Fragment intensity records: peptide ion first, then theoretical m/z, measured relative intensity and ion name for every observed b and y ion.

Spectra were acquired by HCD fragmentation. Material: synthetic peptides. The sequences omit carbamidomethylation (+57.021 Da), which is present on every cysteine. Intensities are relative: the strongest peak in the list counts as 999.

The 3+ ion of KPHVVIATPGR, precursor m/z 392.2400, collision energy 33
165.100 220 y3^2+
175.119 260 y1
215.624 30 y4^2+
226.155 110 b2
231.645 50 b4^2+
232.140 130 y2
281.179 90 b5^2+
329.193 999 y3
337.721 40 b6^2+
363.214 180 b3
373.240 20 b7^2+
430.241 290 y4
462.282 290 b4
501.278 529 y5
561.351 280 b5
614.362 200 y6
674.435 60 b6
713.430 40 y7
745.472 50 b7
812.499 10 y8

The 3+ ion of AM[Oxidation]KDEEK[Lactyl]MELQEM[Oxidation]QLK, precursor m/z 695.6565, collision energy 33
147.113 450 y1
219.080 208 b2
260.197 145 y2
347.175 77 b3
388.255 198 y3
396.700 41 y6^2+
453.242 48 y7^2+
460.705 589 b7^2+
462.202 226 b4
526.225 89 b8^2+
535.291 389 y4
590.747 145 b9^2+
591.244 232 b5
664.333 744 y5
720.287 397 b6
792.392 999 y6
849.357 48 b13^2+
905.476 734 y7
920.403 650 b7
1034.519 415 y8
1051.443 243 b8
1165.559 269 y9
1180.486 306 b9
1293.570 37 b10

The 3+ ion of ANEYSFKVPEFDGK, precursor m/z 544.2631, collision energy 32
147.113 50 y1
186.087 250 b2
204.134 280 y2
315.130 80 b3
319.161 100 y3
346.666 190 y6^2+
460.248 50 y8^2+
466.230 170 y4
533.782 40 y9^2+
577.298 190 y10^2+
595.272 100 y5
658.830 160 y11^2+
692.325 999 y6
723.351 130 y12^2+
780.372 60 y13^2+
791.393 240 y7
919.488 100 y8
939.457 10 b8
1066.557 40 y9
1153.589 60 y10

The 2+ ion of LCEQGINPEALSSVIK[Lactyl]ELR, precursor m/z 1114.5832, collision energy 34
175.119 729 y1
288.203 159 y2
417.246 77 y3
617.362 123 y4
1003.578 294 y8
1058.041 133 y18^2+
1116.662 180 y9
1187.699 226 y10
1225.588 125 b11
1413.795 999 y12
1527.838 470 y13
1697.943 131 y15

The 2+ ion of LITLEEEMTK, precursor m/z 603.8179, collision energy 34
147.113 154 y1
227.175 301 b2
248.160 194 y2
328.223 80 b3
379.201 171 y3
508.244 126 y4
637.286 149 y5
766.329 362 y6
879.413 230 y7
980.461 999 y8
1093.545 72 y9

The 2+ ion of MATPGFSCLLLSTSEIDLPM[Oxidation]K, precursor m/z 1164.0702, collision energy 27
147.113 20 y1
203.085 60 b2
294.148 30 y2
304.133 80 b3
391.201 819 y3
458.207 20 b5
504.285 240 y4
605.275 60 b6
619.312 170 y5
692.307 30 b7
732.396 60 y6
852.338 30 b8
861.439 40 y7
948.471 120 y8
965.422 80 b9
1012.508 999 y18^2+
1049.518 170 y9
1063.031 210 y19^2+
1078.506 100 b10
1136.550 450 y10
1191.590 70 b11
1249.634 330 y11
1278.622 30 b12
1362.719 210 y12
1475.803 70 y13
1635.833 80 y14
1708.828 10 b16
1722.865 120 y15
1869.934 10 y16
1926.955 20 y17
1936.939 20 b18

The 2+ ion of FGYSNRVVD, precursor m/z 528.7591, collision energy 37
134.045 50 y1
205.097 270 b2
233.113 70 y2
363.172 90 b6^2+
368.160 20 b3
488.283 40 y4
602.326 180 y5
689.358 889 y6
725.337 250 b6
824.405 100 b7
852.421 480 y7
909.442 999 y8

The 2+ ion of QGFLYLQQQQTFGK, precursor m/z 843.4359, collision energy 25
147.113 70 y1
186.087 170 b2
204.134 450 y2
333.156 859 b3
351.203 350 y3
446.240 270 b4
452.250 350 y4
482.746 20 y8^2+
539.288 40 y9^2+
580.309 230 y5
609.303 200 b5
620.820 130 y10^2+
677.362 110 y11^2+
708.367 290 y6
722.387 120 b6
750.896 60 y12^2+
779.407 30 y13^2+
836.426 519 y7
850.446 90 b7
964.485 819 y8
978.504 50 b8
1077.569 999 y9
1106.563 40 b9
1234.621 50 b10
1240.632 799 y10
1335.669 40 b11
1353.716 310 y11
1482.738 30 b12
1500.785 60 y12
1539.759 20 b13
1557.806 30 y13

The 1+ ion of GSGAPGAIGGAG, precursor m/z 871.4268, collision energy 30
261.119 111 y4
370.172 240 b5
374.203 166 y5
427.194 333 b6
498.231 999 b7
599.315 962 y8
611.315 611 b8
668.336 278 b9
725.358 148 b10
796.395 240 b11

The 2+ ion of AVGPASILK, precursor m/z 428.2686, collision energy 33
147.113 274 y1
171.113 401 b2
228.134 70 b3
260.197 266 y2
314.705 286 y6^2+
325.187 28 b4
343.216 46 y7^2+
373.281 84 y3
460.313 192 y4
531.350 299 y5
628.403 166 y6
685.424 999 y7
784.493 28 y8

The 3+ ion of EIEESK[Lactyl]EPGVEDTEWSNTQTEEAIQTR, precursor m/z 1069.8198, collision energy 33
175.119 999 y1
404.225 378 y3
588.346 285 y5
717.389 444 y6
846.432 230 y7
917.410 198 b7
947.479 510 y8
1075.538 185 y9
1176.585 285 y10
1377.661 211 y12
1563.740 205 y13

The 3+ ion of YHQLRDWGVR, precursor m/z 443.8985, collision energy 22
175.119 20 y1
301.130 300 b2
331.209 20 y3
349.690 20 b5^2+
394.712 30 y6^2+
407.204 40 b6^2+
429.188 40 b3
451.254 140 y7^2+
515.283 999 y8^2+
517.288 60 y4
528.754 10 b8^2+
578.288 20 b9^2+
583.812 280 y9^2+
632.315 10 y5